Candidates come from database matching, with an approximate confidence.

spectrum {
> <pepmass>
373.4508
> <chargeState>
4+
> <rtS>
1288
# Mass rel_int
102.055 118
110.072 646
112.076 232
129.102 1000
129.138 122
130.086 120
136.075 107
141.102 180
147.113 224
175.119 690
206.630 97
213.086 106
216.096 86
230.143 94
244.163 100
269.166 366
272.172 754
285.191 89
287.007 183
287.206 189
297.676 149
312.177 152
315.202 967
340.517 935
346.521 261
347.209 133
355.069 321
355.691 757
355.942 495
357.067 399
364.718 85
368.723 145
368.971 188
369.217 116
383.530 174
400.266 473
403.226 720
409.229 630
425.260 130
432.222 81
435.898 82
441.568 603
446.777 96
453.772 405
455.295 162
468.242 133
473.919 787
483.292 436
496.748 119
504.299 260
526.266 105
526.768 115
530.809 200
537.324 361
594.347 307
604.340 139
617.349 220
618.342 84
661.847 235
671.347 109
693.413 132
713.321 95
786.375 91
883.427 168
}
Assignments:
m/z 175.119: y1 +R
m/z 272.172: y2 +P
m/z 400.266: y3 +K
m/z 537.324: y4 +H
m/z 269.166: y4(2+)
m/z 594.347: y5 +G
m/z 297.676: y5(2+)
m/z 604.340: y10(2+)
m/z 403.226: y10(3+)
m/z 661.847: y11(2+) +D
m/z 441.568: y11(3+)
m/z 473.919: y12(3+) +P
m/z 355.691: y12(4+)
m/z 141.102: a2
m/z 713.321: int(PDNRET)
m/z 102.055: Imm-E
m/z 110.072: Imm-H
m/z 355.942: y12(4+) isotope
Best hit: APDNRETLGHKPR, 99%
Mods: none | Calculated monoisotopic mass: 1489.7750 Da | Explained intensity: 43% | Backbone bonds with an ion: 8 of 12 | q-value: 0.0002 | Taxon: Mus musculus | Observed mass: 1489.774 Da

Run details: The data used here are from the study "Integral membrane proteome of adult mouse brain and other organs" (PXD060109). The specimen is from Mus musculus. Recorded for this sample: genotype: wild type; material: intestine; extract: integral membrane fraction (carbonate-extracted); time: adult. The protease here was trypsin.